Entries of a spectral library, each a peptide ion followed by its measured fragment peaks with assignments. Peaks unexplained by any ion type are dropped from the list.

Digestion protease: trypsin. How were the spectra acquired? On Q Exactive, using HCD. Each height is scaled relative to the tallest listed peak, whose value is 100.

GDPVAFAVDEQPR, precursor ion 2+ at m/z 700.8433
101.071 28 imm Q
120.081 65 imm F
173.055 14 b2
175.119 53 y1
255.145 35 y2-NH3
268.165 80 internal-PVA
270.109 54 b3
272.171 39 y2
290.148 15 internal-AFA
400.231 27 y3
440.214 28 b5
529.273 94 y4
644.299 35 y5
743.365 35 y6
814.402 67 y7
961.472 100 y8
1032.511 72 y9
Estimated probability: 0.99

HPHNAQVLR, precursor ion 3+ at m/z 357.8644
84.044 14 imm Q-NH3
86.096 24 imm L/I
87.055 22 imm N
101.071 6 imm Q
110.071 100 imm H
158.092 7 y1-NH3
175.119 31 y1
186.592 6 b3^2
207.124 5 a2
235.118 30 b2
243.613 21 b4^2
252.108 9 internal-HN
271.176 7 y2-NH3
279.131 7 b5^2
288.202 15 y2
354.166 30 b3-H2O
372.176 8 b3
387.269 12 y3
498.298 10 y4-NH3
515.329 6 y4
586.367 5 y5
700.407 5 y6
Estimated probability: 0.99

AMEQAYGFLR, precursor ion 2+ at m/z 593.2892
84.045 20 imm E-H2O
86.097 73 imm L/I
101.071 19 imm Q
102.055 19 imm E
104.053 24 imm M
120.081 22 imm F
136.076 33 imm Y
158.092 13 y1-NH3
175.090 100 a2
175.119 46 y1
203.085 36 b2
271.177 15 y2-NH3
492.294 54 y4
655.357 48 y5
726.393 62 y6
837.423 15 y7-NH3
854.457 28 y7
983.485 19 y8
Estimated probability: 0.99